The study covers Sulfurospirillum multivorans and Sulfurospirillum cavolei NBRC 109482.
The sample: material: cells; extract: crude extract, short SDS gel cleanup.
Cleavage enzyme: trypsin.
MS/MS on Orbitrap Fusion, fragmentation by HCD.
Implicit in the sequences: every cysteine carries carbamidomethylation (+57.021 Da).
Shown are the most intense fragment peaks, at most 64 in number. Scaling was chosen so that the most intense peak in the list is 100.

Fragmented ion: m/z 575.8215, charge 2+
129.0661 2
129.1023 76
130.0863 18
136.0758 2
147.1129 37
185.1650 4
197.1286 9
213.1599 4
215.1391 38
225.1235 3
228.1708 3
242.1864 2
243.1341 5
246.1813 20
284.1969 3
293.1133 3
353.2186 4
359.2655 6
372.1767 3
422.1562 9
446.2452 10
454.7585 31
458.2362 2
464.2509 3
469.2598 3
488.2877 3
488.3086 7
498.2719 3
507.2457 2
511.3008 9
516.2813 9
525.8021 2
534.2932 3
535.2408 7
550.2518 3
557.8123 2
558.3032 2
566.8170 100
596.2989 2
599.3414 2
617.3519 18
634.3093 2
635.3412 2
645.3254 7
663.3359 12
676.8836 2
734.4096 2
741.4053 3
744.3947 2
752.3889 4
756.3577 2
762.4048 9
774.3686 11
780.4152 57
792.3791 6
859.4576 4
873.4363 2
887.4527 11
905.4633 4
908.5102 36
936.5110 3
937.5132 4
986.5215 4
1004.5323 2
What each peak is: [(147.1129, "y1"), (246.1813, "y2"), (359.2655, "y3"), (488.3086, "y4"), (617.3519, "y5"), (780.4152, "y6"), (908.5102, "y7"), (454.7585, "y7++"), (511.3008, "y8++"), (243.1341, "b2"), (534.2932, "b4"), (663.3359, "b5"), (792.3791, "b6"), (905.4633, "b7"), (1004.5323, "b8"), (129.1023, "y1-H2O"), (130.0863, "y1-NH3"), (228.1708, "y2-H2O"), (599.3414, "y5-H2O"), (762.4048, "y6-H2O"), (446.2452, "y7-NH3++"), (225.1235, "b2-H2O"), (353.2186, "b3-H2O"), (516.2813, "b4-H2O"), (645.3254, "b5-H2O"), (774.3686, "b6-H2O"), (887.4527, "b7-H2O"), (986.5215, "b8-H2O"), (215.1391, "a2"), (635.3412, "a5"), (566.8170, "prec-H2O++"), (185.1650, "IV-CO internal"), (213.1599, "IV internal"), (242.1864, "IK internal"), (293.1133, "YE internal"), (372.1767, "EEI internal"), (422.1562, "YEE internal"), (535.2408, "YEEI internal"), (550.2518, "KYEE internal"), (136.0758, "imm Y")]
Possible identities:
* EIKYEEIVK (0.99)
Modifications: none
Molecular formula: C53H87N11O17
Calculated monoisotopic mass: 1149.6281 Da
Mass error: +0.3 ppm
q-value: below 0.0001
Taxon: Sulfurospirillum multivorans
Precursor neutral mass: 1149.628 Da
Order not fixed by the main ion series: none